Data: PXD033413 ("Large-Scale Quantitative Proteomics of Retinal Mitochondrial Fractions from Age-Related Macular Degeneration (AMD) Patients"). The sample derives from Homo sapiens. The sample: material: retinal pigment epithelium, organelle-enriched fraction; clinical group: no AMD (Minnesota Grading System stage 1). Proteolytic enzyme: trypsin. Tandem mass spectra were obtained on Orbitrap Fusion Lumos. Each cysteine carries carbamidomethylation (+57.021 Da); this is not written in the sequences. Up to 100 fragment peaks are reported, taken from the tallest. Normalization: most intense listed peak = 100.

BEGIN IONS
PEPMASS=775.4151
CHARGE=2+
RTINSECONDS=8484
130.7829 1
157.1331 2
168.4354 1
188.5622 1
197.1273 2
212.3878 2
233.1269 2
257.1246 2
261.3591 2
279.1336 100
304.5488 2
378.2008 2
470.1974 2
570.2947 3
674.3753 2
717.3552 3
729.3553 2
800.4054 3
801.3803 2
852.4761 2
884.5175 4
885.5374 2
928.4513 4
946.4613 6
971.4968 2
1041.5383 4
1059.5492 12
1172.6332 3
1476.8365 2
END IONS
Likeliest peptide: ALEQQFTQLLVPY
Confidence: 0.99
Modified residues: none | Elemental formula: C73H112N16O21 | Calculated mass: 1548.8188 Da | Intensity explained: 84% | Source protein: Interphotoreceptor matrix proteoglycan 1 (IMPG1, Q17R60) | Position in protein: 600-612 | Precursor neutral mass: 1548.816 Da | Peptide ends: one end was not made by the enzyme
Assignments: 279.1336 y2+, 378.2008 y3+, 570.2947 b5+, 717.3552 b6+, 946.4613 b8+, 1059.5492 b9+, 1172.6332 b10+, 800.4054 b7-H2O+, 801.3803 b7-NH3+, 928.4513 b8-H2O+, 1041.5383 b9-H2O+, 157.1331 a2+, 197.1273 internal VP, 257.1246 internal QQ